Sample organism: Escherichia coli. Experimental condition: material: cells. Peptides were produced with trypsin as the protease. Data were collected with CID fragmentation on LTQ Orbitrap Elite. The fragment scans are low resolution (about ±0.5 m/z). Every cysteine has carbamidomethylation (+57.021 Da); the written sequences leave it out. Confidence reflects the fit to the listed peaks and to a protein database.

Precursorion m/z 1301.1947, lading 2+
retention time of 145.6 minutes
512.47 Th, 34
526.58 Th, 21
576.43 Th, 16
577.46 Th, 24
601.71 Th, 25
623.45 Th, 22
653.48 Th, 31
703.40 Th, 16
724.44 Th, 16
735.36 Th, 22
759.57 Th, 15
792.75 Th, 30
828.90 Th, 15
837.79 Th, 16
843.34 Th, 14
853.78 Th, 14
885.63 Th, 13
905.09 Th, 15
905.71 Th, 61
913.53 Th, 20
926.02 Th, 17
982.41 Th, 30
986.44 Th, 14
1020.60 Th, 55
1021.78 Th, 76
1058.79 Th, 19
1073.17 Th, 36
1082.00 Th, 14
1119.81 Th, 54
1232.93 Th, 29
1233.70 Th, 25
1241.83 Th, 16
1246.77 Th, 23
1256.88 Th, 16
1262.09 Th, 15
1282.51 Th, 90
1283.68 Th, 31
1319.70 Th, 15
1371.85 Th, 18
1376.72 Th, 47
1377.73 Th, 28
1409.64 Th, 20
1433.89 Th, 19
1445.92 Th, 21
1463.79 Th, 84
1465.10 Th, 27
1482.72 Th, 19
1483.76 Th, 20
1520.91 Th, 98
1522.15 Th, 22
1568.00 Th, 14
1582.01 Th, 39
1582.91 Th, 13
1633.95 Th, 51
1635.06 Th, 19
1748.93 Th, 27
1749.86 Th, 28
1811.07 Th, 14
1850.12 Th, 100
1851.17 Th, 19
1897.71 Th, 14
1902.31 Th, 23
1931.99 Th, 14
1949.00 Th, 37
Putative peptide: ELDVPVVTDLGSGSLVDLSQYGLPK
Match confidence: 0.99
PTMs: none
Backbone bonds with an ion: 15 of 24
From protein: L-seryl-tRNA(Sec) selenium transferase (selA, P0A822)
Position in protein: 250-274
Residues whose order the peaks leave open: E1-V4, P5-V6, S19-Q20, Y21-K25
Fragment ions:
512.47 Th, 34 = ?
526.58 Th, 21 = ?
576.43 Th, 16 = ?
577.46 Th, 24 = y5
601.71 Th, 25 = ?
623.45 Th, 22 = ?
653.48 Th, 31 = b6
703.40 Th, 16 = ?
724.44 Th, 16 = a7
735.36 Th, 22 = ?
759.57 Th, 15 = ?
792.75 Th, 30 = y7
828.90 Th, 15 = ?
837.79 Th, 16 = ?
843.34 Th, 14 = ?
853.78 Th, 14 = b8
885.63 Th, 13 = ?
905.09 Th, 15 = ?
905.71 Th, 61 = y8
913.53 Th, 20 = ?
926.02 Th, 17 = ?
982.41 Th, 30 = ?
986.44 Th, 14 = ?
1020.60 Th, 55 = y9
1021.78 Th, 76 = ?
1058.79 Th, 19 = ?
1073.17 Th, 36 = y21++
1082.00 Th, 14 = ?
1119.81 Th, 54 = y10
1232.93 Th, 29 = y11
1233.70 Th, 25 = ?
1241.83 Th, 16 = ?
1246.77 Th, 23 = ?
1256.88 Th, 16 = ?
1262.09 Th, 15 = ?
1282.51 Th, 90 = ?
1283.68 Th, 31 = ?
1319.70 Th, 15 = y12
1371.85 Th, 18 = ?
1376.72 Th, 47 = y13
1377.73 Th, 28 = y13 13C
1409.64 Th, 20 = ?
1433.89 Th, 19 = ?
1445.92 Th, 21 = y14-H2O
1463.79 Th, 84 = y14
1465.10 Th, 27 = ?
1482.72 Th, 19 = b15
1483.76 Th, 20 = b15 13C
1520.91 Th, 98 = y15
1522.15 Th, 22 = ?
1568.00 Th, 14 = ?
1582.01 Th, 39 = b16
1582.91 Th, 13 = b16 13C
1633.95 Th, 51 = y16
1635.06 Th, 19 = y16 13C
1748.93 Th, 27 = y17
1749.86 Th, 28 = y17 13C
1811.07 Th, 14 = ?
1850.12 Th, 100 = y18
1851.17 Th, 19 = y18 13C
1897.71 Th, 14 = ?
1902.31 Th, 23 = ?
1931.99 Th, 14 = ?
1949.00 Th, 37 = y19